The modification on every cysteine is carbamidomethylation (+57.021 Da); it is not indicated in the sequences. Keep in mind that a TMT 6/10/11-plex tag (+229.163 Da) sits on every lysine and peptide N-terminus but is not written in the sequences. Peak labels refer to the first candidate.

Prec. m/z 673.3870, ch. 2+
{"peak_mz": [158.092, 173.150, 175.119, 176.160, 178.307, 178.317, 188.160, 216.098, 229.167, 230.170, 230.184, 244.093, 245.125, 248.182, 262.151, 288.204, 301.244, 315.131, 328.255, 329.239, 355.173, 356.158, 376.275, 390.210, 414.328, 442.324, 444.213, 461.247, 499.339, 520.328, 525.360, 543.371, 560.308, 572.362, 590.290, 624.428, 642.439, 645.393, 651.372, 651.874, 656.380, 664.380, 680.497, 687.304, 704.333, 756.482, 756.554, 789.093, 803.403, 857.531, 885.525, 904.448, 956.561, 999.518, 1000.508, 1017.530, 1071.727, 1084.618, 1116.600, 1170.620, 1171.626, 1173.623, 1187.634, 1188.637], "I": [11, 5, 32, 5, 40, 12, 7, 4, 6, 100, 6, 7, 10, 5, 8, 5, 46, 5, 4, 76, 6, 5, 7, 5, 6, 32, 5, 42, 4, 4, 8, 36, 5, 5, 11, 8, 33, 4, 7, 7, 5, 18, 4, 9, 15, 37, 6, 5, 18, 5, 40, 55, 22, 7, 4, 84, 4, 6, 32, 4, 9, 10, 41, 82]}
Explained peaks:
y1 +R: 175.119
y2 +S: 262.151
y3 +Q: 390.210
y4 +A: 461.247
y5 +E: 590.290
y6 +N: 704.333
y7 +V: 803.403
y8 +T: 904.448
y9 +I: 1017.530
b1 +V: 329.239
b2 +I: 442.324
b3 +T: 543.371
b4 +V: 642.439
b5 +N: 756.482
b6 +E: 885.525
b7 +A: 956.561
b8 +Q: 1084.618
y1-17: 158.092
y2-17: 245.125
y6-17: 687.304
y9-18: 999.518
y9-17: 1000.508
b3-18: 525.360
b4-18: 624.428
a1: 301.244
a2: 414.328
a6: 857.531
p-18^2: 664.380
internal-QS: 216.098
internal-NE: 244.093
internal-NEA: 315.131
intact tag: 230.170
First choice: VITVNEAQSR
ID confidence: 99%
Explained intensity: 69%
Cleavages seen: 9 of 9
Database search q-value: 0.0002

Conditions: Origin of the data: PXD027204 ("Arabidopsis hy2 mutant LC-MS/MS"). Sample: Arabidopsis thaliana. Conditions of this sample: strain: Col-4; material: seedlings; genotype: wild type; medium: half-strength Murashige and Skoog, 1% sucrose, agar; fraction: 5. Proteolysis: trypsin. Fragmentation was carried out by HCD, with Orbitrap Fusion Lumos as the instrument.